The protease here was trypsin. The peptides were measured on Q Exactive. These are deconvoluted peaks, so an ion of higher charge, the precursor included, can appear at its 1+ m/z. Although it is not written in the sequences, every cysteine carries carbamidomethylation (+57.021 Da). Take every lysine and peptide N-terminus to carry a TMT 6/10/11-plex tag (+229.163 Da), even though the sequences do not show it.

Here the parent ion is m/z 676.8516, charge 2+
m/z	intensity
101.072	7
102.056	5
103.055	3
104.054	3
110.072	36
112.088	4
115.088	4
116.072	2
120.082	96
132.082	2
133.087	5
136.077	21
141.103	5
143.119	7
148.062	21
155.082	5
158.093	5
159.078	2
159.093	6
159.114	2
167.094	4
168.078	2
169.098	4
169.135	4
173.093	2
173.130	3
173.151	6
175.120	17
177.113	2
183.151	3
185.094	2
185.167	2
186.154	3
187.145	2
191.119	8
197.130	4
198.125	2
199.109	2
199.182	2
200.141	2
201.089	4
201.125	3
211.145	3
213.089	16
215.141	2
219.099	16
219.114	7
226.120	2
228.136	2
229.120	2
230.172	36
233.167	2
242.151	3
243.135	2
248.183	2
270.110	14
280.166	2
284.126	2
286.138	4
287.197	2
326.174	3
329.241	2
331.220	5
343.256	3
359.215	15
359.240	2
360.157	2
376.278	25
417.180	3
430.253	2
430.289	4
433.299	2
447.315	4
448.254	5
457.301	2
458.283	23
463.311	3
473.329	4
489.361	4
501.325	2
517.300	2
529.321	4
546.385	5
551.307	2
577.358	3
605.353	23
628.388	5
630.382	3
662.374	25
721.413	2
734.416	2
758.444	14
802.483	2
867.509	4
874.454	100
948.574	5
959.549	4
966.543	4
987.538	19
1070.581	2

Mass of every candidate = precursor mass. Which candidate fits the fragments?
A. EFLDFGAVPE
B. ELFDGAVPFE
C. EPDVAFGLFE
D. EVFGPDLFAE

D fits best.

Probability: 99%
Ions assigned:
mz,ion
102.056,E immonium
120.082,F immonium
148.062,y1
155.082,int(GP)
185.094,int(PD-CO)
191.119,int(FA-CO)
201.089,y2-H2O
201.125,int(DL-CO)
213.089,int(PD)
219.099,y2
219.114,int(FA)
229.120,int(DL)
230.172,cleaved tag
270.110,int(GPD)
326.174,int(PDL)
331.220,a1
359.215,b1
417.180,int(FGPD)
430.289,a2
458.283,b2
577.358,a3
605.353,b3
662.374,b4
874.454,b6
959.549,a7
987.538,b7